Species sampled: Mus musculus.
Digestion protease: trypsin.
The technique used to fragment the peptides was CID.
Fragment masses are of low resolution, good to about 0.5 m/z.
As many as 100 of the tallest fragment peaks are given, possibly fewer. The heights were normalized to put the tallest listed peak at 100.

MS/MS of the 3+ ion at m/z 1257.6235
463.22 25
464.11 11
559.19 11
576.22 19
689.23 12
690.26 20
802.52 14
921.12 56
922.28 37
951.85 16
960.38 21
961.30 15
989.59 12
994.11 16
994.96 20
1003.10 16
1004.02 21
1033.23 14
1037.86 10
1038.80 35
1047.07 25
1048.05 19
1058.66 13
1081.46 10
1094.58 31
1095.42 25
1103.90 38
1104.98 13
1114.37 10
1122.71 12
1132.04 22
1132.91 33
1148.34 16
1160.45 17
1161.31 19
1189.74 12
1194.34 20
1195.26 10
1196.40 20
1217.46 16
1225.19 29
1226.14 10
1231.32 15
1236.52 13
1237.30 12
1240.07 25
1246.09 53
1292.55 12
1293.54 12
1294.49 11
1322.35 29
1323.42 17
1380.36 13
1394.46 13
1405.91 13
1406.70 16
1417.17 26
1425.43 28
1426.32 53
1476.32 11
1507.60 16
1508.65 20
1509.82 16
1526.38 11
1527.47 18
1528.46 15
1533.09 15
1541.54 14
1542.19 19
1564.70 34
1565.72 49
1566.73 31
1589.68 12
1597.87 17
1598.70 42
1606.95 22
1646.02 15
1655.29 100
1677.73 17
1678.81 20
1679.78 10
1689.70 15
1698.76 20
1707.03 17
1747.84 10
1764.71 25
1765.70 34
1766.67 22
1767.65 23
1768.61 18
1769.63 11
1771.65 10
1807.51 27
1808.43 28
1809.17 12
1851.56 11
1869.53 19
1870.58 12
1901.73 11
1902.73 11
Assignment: (tmt)-EAESC(cam)DC(cam)LQGFQ(deam)LTHSLGGGTGSGMGTLLISK(tmt) (0.50); alternatively (tmt)-EAESC(cam)DC(cam)LQGFQLTHSLGGGTGSGMGTLLISK(tmt) via the M+1 peak (0.30); alternatively (tmt)-EAESC(cam)DC(cam)LQ(deam)GFQLTHSLGGGTGSGMGTLLISK(tmt) (0.15)
Assigned peaks for the leading candidate: {"y2": 463.22, "y3": 576.22, "y4": 689.23, "y5": 802.52, "y7": 960.38, "y9": 1148.34, "y11": 1292.55, "y14": 1507.60, "y15": 1564.70, "y16": 1677.73, "y17": 1764.71, "y18": 1901.73, "y20++": 1058.66, "y22++": 1196.40, "y23++": 1225.19, "y29++": 1606.95, "b6": 921.12, "b8": 1194.34, "b9": 1322.35, "b11": 1526.38, "b14": 1869.53, "b15++": 1004.02, "b17++": 1103.90, "b18++": 1132.91, "b19++": 1161.31, "b21++": 1240.07, "b25++": 1405.91, "b28++": 1541.54, "b29++": 1598.70, "b14-H2O": 1851.56, "b3 or y3-NH3": 559.19, "b16-H2O++ or b16-NH3++": 1038.80, "y26++ or b26-H2O++": 1425.43, "b6 isotope": 922.28, "y7 isotope": 961.30, "b8 isotope": 1195.26, "y11 isotope": 1293.54, "b9 isotope": 1323.42, "y16 isotope": 1678.81, "y17 isotope": 1765.70, "b14 isotope": 1870.58, "y18 isotope": 1902.73}